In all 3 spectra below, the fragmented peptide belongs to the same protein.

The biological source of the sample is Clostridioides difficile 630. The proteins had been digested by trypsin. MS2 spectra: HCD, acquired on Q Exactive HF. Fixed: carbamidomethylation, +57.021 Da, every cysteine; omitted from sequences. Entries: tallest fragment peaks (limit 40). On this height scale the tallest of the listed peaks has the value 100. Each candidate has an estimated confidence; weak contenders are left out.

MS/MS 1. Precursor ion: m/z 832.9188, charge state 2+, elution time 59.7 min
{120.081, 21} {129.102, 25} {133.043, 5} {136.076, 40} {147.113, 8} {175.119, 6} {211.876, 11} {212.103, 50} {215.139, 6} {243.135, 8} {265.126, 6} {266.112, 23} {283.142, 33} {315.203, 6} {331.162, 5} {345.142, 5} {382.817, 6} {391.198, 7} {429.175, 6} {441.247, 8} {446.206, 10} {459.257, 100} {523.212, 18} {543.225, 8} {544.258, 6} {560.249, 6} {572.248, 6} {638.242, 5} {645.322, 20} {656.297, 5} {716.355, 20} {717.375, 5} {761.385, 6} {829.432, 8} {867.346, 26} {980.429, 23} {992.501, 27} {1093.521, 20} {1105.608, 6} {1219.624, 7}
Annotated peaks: y1 147.113, y5 459.257, y7 645.322, y8 716.355, y9 829.432, y10 992.501, y11 1105.608, y12 1219.624, b2 212.103, b3 283.142, b4 446.206, b5 560.249, y1-H2O 129.102, y5-H2O 441.247, b3-H2O 265.126, b3-NH3 266.112, b4-NH3 429.175, b5-NH3 543.225, b6-NH3 656.297, int. YNI 391.198, immonium Y 136.076
Suggested sequence: NPAYNIYIAGEPGTGK [almost certain, 99%]

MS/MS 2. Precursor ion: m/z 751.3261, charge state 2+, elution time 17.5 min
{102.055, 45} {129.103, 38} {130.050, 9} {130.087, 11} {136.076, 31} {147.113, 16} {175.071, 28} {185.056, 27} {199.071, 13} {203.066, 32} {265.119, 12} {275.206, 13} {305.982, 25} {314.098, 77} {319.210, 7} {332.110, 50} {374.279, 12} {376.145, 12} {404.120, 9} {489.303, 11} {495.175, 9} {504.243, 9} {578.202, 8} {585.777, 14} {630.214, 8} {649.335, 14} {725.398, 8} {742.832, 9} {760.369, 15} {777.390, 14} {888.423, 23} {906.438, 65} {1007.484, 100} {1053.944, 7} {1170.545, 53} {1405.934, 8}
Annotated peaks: y1 147.113, y2 275.206, y3 374.279, y4 489.303, y5 649.335, y6 777.390, y7 906.438, y8 1007.484, y8^2+ 504.243, y9 1170.545, y9^2+ 585.777, b2 203.066, b3 332.110, b4 495.175, y1-H2O 129.103, y1-NH3 130.087, y6-NH3 760.369, y7-H2O 888.423, b2-H2O 185.056, b3-H2O 314.098, b5-H2O 578.202, a2 175.071, int. YT 265.119, immonium E 102.055, immonium Y 136.076
Suggested sequence: N(+0.98)SEYTEQCDVKK [almost certain, 98%]

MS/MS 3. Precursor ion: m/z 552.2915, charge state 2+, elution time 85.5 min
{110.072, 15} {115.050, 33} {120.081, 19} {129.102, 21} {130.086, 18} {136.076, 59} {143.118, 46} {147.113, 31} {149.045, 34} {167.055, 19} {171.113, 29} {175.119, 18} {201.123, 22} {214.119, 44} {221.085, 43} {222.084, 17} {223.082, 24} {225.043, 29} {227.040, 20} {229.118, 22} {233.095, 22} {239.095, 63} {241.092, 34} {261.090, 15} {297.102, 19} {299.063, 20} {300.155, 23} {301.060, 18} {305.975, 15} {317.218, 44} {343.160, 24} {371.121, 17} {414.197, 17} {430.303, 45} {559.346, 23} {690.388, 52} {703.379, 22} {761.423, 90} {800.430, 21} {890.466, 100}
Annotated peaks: y1 147.113, y3 317.218, y4 430.303, y5 559.346, y6 690.388, y7 761.423, y8 890.466, b1 115.050, b2 214.119, b3 343.160, b4 414.197, y1-H2O 129.102, y1-NH3 130.086, int. LG-CO 143.118, int. LG 171.113, int. VE-CO 201.123, int. VE 229.118, int. ME-CO 233.095, int. ME 261.090, int. VEA 300.155
Suggested sequence: (+43.01)-AVEAMELGLK [highly likely, 85%]; alternatively anything else [less likely, 15%]

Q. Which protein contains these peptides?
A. endopeptidase La (CD630_05640, Q189A7).

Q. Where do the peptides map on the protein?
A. AVEAMELGLK (21-30), NPAYNIYIAGEPGTGK (33-48), NSEYTEQCDVKK (483-494).

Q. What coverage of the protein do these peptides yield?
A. Coverage by residue: 38 of 745 (5%).